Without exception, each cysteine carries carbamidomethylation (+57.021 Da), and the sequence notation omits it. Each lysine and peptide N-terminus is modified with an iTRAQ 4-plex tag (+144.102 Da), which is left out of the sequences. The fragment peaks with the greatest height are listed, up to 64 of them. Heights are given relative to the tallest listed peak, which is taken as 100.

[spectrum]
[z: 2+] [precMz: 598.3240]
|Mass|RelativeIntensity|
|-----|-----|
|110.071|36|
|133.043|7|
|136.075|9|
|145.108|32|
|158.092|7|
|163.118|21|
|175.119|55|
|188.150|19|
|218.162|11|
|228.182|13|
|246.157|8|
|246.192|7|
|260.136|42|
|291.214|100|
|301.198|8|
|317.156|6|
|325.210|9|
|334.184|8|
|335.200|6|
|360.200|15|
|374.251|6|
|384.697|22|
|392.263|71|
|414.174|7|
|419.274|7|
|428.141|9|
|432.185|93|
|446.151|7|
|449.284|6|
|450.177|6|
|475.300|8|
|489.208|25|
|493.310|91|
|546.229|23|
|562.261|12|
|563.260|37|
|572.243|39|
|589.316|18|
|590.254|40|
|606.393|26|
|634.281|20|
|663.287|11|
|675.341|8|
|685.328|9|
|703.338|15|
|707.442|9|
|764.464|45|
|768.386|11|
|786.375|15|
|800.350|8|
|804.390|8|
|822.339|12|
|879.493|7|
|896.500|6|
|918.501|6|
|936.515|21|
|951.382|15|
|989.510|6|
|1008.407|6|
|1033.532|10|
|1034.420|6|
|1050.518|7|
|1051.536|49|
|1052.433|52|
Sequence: DGDGTITTK
Confidence in the match: secure
Matched intensity: 57% | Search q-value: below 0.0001 | Precursor neutral mass: 1194.633 Da | Order not shown by the fragments: none
Explained peaks:
- 145.11: cleaved tag
- 260.14: b(1)
- 291.21: y(1)
- 317.16: b(2)
- 374.25: y(2)-H2O
- 392.26: y(2)
- 414.17: b(3)-H2O
- 432.19: b(3)
- 475.30: y(3)-H2O
- 489.21: b(4)
- 493.31: y(3)
- 562.26: a(5)
- 572.24: b(5)-H2O
- 589.32: precursor-H2O 2+
- 590.25: b(5)
- 606.39: y(4)
- 675.34: a(6)
- 685.33: b(6)-H2O
- 703.34: b(6)
- 707.44: y(5)
- 764.46: y(6)
- 786.38: b(7)-H2O
- 804.39: b(7)
- 879.49: y(7)
- 918.50: y(8)-H2O
- 936.52: y(8)

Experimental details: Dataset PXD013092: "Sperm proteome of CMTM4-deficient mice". The biological material was derived from Mus musculus. The digesting enzyme was trypsin. The mass spectrometer was Q Exactive.